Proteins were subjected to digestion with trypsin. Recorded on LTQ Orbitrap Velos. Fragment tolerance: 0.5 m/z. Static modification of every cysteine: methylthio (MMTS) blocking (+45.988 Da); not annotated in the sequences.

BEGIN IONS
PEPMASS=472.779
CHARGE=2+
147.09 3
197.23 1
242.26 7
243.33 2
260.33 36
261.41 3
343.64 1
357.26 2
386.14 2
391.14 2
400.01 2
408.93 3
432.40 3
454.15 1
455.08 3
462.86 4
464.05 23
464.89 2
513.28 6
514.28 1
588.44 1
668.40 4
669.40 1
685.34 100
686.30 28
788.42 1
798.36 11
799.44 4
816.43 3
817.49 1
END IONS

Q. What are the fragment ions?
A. {"147.09": "y1", "260.33": "y2", "513.28": "b4", "685.34": "b6", "798.36": "b7", "242.26": "y2-H2O", "668.40": "b6-NH3", "464.05": "p-H2O++", "514.28": "b4 iso1", "669.40": "b6-NH3 iso1", "686.30": "b6 iso1", "799.44": "b7 iso1"}

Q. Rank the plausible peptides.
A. {"RKVEGDLK": "high"}

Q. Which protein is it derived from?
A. Myosin heavy chain, muscle (BEMITA_LOCUS1370, A0A9P0A0Z4), residues 1055 to 1062.